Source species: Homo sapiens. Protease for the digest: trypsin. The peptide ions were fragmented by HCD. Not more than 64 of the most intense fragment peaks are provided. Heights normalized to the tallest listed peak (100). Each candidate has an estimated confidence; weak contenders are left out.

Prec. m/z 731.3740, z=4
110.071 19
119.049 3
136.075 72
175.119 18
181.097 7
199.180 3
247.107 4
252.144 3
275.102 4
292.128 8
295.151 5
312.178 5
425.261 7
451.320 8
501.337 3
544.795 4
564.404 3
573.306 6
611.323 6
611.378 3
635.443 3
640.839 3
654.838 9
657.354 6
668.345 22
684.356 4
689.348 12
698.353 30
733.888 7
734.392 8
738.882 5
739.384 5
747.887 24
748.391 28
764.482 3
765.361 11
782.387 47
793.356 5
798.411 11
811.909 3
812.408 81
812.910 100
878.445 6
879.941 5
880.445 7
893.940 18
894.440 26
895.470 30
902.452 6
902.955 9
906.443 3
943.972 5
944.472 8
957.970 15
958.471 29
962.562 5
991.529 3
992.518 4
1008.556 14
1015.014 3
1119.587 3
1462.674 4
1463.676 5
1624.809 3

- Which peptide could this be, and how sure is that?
  (+304.21)-C(+57.02)ERPLQGYSVEYQLLNGGELHR
Posterior probability: 99%

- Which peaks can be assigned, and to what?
  175.119 = y1 +R, 312.178 = y2 +H, 425.261 = y3 +L, 611.323 = y5 +GE, 668.345 = y6 +G, 782.387 = y7 +N, 895.470 = y8 +L, 1008.556 = y9 +L, 544.795 = b6^2, 573.306 = b7^2 +G, 654.838 = b8^2 +Y, 698.353 = b9^2 +S, 747.887 = b10^2 +V, 812.408 = b11^2 +E, 893.940 = b12^2 +Y, 957.970 = b13^2 +Q, 295.151 = y2-NH3, 765.361 = y7-NH3, 878.445 = y8-NH3, 991.529 = y9-NH3, 1119.587 = y10-NH3, 880.445 = y15-H2O^2, 689.348 = b9-H2O^2, 738.882 = b10-H2O^2, 292.128 = int(YQ), 110.071 = imm. H, 136.075 = imm. Y, 739.384 = b10-H2O^2 M+1, 748.391 = b10^2 M+1, 812.910 = b11^2 M+1, 894.440 = b12^2 M+1, 958.471 = b13^2 M+1

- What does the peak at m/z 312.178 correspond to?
  m/z 312.178 is identified as y2, representing the last 2 residues (HR), charge 1+.